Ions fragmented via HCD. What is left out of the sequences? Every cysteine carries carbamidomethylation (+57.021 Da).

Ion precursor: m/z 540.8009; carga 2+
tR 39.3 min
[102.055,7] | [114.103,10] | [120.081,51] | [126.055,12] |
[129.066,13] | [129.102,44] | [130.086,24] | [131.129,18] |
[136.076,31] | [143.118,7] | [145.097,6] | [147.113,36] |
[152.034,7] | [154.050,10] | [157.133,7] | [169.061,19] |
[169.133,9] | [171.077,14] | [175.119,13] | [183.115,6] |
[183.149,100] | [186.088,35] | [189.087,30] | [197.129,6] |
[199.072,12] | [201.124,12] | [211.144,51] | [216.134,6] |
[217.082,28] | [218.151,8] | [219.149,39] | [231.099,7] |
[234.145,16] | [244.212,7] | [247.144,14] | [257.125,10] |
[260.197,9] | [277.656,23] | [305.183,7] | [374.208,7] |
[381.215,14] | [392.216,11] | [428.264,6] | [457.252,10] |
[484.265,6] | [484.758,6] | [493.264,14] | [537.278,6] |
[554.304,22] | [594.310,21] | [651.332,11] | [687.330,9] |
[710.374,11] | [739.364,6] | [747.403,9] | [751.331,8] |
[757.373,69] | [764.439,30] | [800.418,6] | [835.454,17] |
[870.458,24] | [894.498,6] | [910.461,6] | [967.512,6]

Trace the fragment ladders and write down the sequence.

From precursor m/z 540.8009 and charge 2+, the neutral mass comes to 1079.587 Da.

From a start of water plus a proton (19.018), the y ions read from the C-terminal end:
y1 147.113: +128.095 = K
y2 234.145: +87.032 = S
y3 305.183: +71.038 = A
y4 392.216: +87.033 = S
y5 493.264: +101.048 = T
y6 594.310: +101.046 = T
y7 757.373: +163.063 = Y
y8 870.458: +113.085 = L/I
y9 967.512: +97.054 = P
MH+ exceeds the last y ion by 113.08, corresponding to L/I

This spectrum was matched to LPIYTTSASK, which has a computed mass of 1079.586 Da. Caveat: nothing in these steps tells L from I.

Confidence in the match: 99%
Peak annotations:
  147.113 y_1+
  234.145 y_2+
  305.183 y_3+
  392.216 y_4+
  493.264 y_5+
  594.310 y_6+
  757.373 y_7+
  870.458 y_8+
  967.512 y_9+
  211.144 b_2+
  129.102 y_1-H2O+
  130.086 y_1-NH3+
  216.134 y_2-H2O+
  374.208 y_4-H2O+
  739.364 y_7-H2O+
  183.149 a_2+
  136.076 imm(Y)